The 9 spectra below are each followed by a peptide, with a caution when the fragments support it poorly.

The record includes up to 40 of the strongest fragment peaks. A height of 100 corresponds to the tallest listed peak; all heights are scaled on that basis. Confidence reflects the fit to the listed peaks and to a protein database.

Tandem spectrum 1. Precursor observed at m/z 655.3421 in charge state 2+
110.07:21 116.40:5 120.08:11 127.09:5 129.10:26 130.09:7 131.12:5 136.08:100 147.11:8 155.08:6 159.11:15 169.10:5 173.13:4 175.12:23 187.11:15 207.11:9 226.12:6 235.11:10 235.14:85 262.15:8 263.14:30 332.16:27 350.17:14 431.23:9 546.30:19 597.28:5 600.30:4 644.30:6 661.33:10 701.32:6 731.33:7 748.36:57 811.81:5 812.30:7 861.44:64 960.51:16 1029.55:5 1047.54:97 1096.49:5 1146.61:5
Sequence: YVSVISDNSGLR
ID confidence: 0.99
Intensity explained: 78%
From protein: Laminin subunit alpha-3 (LAMA3, Q16787)
Location: 2850-2861
Protein's organism: Homo sapiens
Stretches of unproven order: N8-L11
Assignments:
136.08: Imm-Y
159.11: internal-VS-CO
169.10: internal-VS-H2O
175.12: y1+
187.11: internal-VS
235.14: a2+
263.14: b2+
332.16: b3-H2O+
350.17: b3+
431.23: y8++
546.30: y5+
644.30: y6-NH3+
661.33: y6+
731.33: y7-NH3+
748.36: y7+
861.44: y8+
960.51: y9+
1047.54: y10+
1146.61: y11+

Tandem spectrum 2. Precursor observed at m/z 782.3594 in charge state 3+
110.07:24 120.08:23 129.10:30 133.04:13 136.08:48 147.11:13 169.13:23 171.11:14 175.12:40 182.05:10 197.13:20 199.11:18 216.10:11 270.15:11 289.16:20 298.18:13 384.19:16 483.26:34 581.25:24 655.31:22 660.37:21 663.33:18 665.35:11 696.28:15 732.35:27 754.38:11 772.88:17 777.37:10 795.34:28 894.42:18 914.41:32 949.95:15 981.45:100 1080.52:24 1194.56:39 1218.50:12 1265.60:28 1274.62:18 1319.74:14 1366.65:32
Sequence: EANMAVTRDDDVLC(cam)VTEYSR picked at isotope +1
ID confidence: 0.90
Intensity explained: 21%
From protein: Laminin subunit alpha-3 (LAMA3, Q16787)
Location: 201-220
Protein's organism: Homo sapiens
Stretches of unproven order: E1-M4, A5-D11, V12-L13, T16-S19
Assignments:
133.04: Imm-C(cam)
136.08: Imm-Y
175.12: y1+
655.31: y5+
754.38: y6+
914.41: y7+
949.95: y16++
1218.50: b11+

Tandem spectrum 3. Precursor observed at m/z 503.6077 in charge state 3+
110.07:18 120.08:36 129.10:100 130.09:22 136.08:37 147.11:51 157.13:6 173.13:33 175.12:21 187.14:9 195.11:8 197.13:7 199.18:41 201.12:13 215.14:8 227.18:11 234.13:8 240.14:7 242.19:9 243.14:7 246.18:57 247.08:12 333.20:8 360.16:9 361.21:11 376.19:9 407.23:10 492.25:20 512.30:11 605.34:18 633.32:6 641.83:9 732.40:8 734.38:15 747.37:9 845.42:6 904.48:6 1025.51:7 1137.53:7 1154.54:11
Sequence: LLKEYQELMN(deam)VK
ID confidence: 0.99
Intensity explained: 68%
Stretches of unproven order: Y5-Q6
Assignments:
129.10: y1-H2O+
130.09: y1-NH3+
136.08: Imm-Y
147.11: y1+
199.18: a2+
215.14: internal-EL-CO
227.18: b2+
242.19: internal-LK
243.14: internal-EL
246.18: y2+
247.08: internal-MN(deam)
360.16: internal-LMN(deam)
361.21: y3+
492.25: y4+
605.34: y5+
633.32: y10-NH3++
641.83: y10++
734.38: y6+
845.42: y7-NH3+
904.48: b7+
1025.51: y8+
1137.53: y9-NH3+
1154.54: y9+

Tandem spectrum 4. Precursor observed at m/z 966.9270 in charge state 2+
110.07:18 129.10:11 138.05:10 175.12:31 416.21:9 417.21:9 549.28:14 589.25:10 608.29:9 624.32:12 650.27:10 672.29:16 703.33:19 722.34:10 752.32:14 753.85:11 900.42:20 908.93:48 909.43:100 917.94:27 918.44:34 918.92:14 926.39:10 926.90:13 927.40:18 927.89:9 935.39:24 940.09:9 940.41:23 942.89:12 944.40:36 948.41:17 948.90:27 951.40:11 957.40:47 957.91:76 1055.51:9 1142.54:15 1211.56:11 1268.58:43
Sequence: QSLTHGS(ph)SGYINSTGSTR
ID confidence: 0.98
Intensity explained: 42%
From protein: Collagen alpha-1(XVII) chain (COL17A1, Q9UMD9)
Location: 55-72
Protein's organism: Homo sapiens
Stretches of unproven order: Q1-T4, H5-G6, G9-I11, S13-T17
Assignments:
110.07: Imm-H
175.12: y1+
416.21: internal-INST
549.28: b5-H2O+
608.29: y6+
624.32: b6+
703.33: y14-H3PO4++
722.34: y7+
752.32: y14++
753.85: y15-H3PO4++
917.94: precursor-H3PO4++
918.44: precursor-H3PO4++ 13C
957.91: precursor-H2O++
1055.51: y10+
1142.54: y11+
1211.56: y12-H3PO4+
1268.58: y13-H3PO4+

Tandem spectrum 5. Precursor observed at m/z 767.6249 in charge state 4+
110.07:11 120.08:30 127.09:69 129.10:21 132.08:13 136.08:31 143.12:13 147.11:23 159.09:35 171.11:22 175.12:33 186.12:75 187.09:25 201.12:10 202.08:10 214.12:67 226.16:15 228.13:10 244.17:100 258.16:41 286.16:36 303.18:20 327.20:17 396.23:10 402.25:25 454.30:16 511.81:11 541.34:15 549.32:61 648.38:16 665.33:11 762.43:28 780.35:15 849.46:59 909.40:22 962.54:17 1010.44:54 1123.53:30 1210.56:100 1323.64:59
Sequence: EPWPNSDPPFSFKNVISLTEDVDEFR picked at isotope +2
ID confidence: 0.85
Intensity explained: 32%
From protein: Integrin beta-4 (ITGB4, P16144)
Location: 192-217
Protein's organism: Homo sapiens
Stretches of unproven order: E1-V15, V22-F25
Assignments:
120.08: Imm-F
159.09: Imm-W
175.12: y1+
327.20: internal-NVI
665.33: y5+
780.35: y6+
909.40: y7+
1010.44: y8+
1123.53: y9+
1210.56: y10+
1323.64: y11+

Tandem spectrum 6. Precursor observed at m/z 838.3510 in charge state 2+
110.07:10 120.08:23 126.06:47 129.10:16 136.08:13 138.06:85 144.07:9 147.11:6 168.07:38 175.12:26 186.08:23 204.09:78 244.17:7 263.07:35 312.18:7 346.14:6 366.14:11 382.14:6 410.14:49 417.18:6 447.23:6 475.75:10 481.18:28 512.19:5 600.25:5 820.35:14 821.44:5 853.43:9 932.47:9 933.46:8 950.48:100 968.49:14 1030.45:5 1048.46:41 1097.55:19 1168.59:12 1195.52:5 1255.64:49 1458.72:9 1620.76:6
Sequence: M(ox)DFAFPGSTNS(ph)LHR
ID confidence: 0.50
Other possibilities: M(ox)DFAFPGS(ph)TNSLHR - 0.25; M(ox)DFAFPGST(ph)NSLHR - 0.15
From protein: Integrin beta-4 (ITGB4, P16144)
Location: 1447-1460
Protein's organism: Homo sapiens
Assignments for the leading candidate:
110.07: Imm-H
120.08: Imm-F
175.12: y1+
263.07: b2+
312.18: y2+
346.14: b3-CH4SO+
382.14: a3+
410.14: b3+
417.18: b4-CH4SO+
475.75: y9-H3PO4++
481.18: b4+
853.43: y8-H3PO4+
950.48: y9-H3PO4+
1030.45: y9-H2O+
1048.46: y9+
1097.55: y10-H3PO4+
1168.59: y11-H3PO4+
1195.52: y10+

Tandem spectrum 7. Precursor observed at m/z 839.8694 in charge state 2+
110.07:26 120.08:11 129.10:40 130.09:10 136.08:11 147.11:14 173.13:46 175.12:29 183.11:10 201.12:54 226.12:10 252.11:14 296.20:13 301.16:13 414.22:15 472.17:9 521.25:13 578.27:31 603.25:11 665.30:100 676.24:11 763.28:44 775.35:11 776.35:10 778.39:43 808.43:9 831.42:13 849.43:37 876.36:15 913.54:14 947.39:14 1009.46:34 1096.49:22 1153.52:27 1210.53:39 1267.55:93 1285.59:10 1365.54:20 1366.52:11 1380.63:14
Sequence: ISIGGGSC(cam)AISGGYGS(ph)R
ID confidence: 0.98
Intensity explained: 75%
Stretches of unproven order: I1-S2, G4-C8, G12-S16
Assignments:
136.08: Imm-Y
173.13: a2+
175.12: y1+
183.11: b2-H2O+
201.12: b2+
296.20: b3-H2O+
301.16: y3-H3PO4+
521.25: y5-H3PO4+
578.27: y6-H3PO4+
665.30: y7-H3PO4+
676.24: y6+
763.28: y7+
778.39: y8-H3PO4+
849.43: y9-H3PO4+
876.36: y8+
947.39: y9+
1009.46: y10-H3PO4+
1096.49: y11-H3PO4+
1153.52: y12-H3PO4+
1210.53: y13-H3PO4+
1267.55: y14-H3PO4+
1365.54: y14+
1380.63: y15-H3PO4+

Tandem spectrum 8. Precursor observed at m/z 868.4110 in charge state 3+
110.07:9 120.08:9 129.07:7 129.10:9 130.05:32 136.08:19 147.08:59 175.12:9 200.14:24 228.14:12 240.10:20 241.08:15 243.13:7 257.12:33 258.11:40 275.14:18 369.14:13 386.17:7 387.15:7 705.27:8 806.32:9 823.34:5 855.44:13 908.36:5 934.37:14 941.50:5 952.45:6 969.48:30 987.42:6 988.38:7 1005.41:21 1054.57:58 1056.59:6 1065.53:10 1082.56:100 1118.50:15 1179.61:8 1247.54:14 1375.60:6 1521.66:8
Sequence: NLENIRDNLPP(ox)GC(cam)YNTQALEQQ
ID confidence: 0.35
Assignments:
129.07: y1-H2O+
130.05: y1-NH3+
136.08: Imm-Y
147.08: y1+
200.14: a2+
228.14: b2+
243.13: internal-LE
257.12: y2-H2O+
258.11: y2-NH3+
275.14: y2+
386.17: y3-H2O+
387.15: y3-NH3+
705.27: internal-PP(ox)GC(cam)YN
855.44: b7+
952.45: b8-NH3+
969.48: b8+
1054.57: a9+
1065.53: b9-NH3+
1082.56: b9+
1179.61: b10+
1521.66: y13+

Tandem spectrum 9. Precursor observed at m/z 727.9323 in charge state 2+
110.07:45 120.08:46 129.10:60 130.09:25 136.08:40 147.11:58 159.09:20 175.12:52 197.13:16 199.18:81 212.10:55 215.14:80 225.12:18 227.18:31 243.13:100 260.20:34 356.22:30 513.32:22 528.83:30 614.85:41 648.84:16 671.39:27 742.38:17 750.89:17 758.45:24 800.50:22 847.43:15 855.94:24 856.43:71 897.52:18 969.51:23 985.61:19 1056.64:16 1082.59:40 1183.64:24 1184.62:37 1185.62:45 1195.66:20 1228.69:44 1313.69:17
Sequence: LLGDAK(cam)ELANILK
ID confidence: 0.75
Assignments:
129.10: y1-H2O+
130.09: y1-NH3+
147.11: y1+
199.18: a2+
227.18: b2+
260.20: y2+
528.83: y9++
614.85: y11++
671.39: y12++
800.50: y7+
985.61: y8+
1056.64: y9+
1082.59: b10+
1195.66: b11+
1228.69: y11+

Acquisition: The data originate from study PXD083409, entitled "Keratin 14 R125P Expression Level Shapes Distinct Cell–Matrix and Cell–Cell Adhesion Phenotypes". In terms of species, the sample is from Homo sapiens. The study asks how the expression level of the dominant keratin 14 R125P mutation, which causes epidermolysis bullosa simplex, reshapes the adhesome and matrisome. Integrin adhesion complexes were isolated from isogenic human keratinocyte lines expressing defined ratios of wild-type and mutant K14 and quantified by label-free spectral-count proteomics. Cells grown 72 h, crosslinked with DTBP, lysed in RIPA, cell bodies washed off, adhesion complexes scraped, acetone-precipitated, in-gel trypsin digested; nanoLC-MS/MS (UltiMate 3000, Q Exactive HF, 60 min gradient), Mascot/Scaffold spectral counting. Cleavage enzyme: trypsin. Which instrument? Q Exactive HF.